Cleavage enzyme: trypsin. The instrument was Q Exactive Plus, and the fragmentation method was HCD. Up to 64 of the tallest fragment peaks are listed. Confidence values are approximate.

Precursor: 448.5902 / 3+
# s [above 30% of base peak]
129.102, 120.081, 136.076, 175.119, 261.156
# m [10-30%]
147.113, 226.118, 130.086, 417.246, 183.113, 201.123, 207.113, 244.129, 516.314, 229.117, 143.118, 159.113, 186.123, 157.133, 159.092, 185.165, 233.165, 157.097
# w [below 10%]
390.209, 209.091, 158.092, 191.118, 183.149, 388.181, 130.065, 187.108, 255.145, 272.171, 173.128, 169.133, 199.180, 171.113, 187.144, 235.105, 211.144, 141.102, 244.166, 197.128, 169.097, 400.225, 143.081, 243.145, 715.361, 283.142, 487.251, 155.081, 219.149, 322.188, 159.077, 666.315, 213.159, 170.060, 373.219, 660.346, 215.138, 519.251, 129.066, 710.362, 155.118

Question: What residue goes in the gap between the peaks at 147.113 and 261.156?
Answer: The gap is 114.043, which matches asparagine (N), residue mass 114.043.

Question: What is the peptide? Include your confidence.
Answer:
1. IDSGKDVIVGVNK - 0.99

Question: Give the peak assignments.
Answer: 129.102 [y1-H2O+] | 130.086 [y1-NH3+] | 147.113 [y1+] | 201.123 [a2+] | 229.117 [b2+] | 243.145 [y2-H2O+] | 244.129 [y2-NH3+] | 261.156 [y2+] | 388.181 [int DSGK] | 417.246 [y4+] | 516.314 [y5+] | 715.361 [b7+]

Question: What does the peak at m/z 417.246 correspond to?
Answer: m/z: 417.246 | Ion: y4+ | Description: the last 4 residues (GVNK), charge 1+

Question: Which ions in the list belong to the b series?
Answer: b2 and b7.

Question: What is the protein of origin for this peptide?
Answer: Methylmalonyl-CoA mutase (ACCUM_4111, A0A5S4EMK9, Candidatus Accumulibacter), residues 455 to 467 (not unique: other genes encoding it, 1).

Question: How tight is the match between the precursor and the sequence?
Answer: Error in ppm: +2.3 (calculated m/z 448.5892).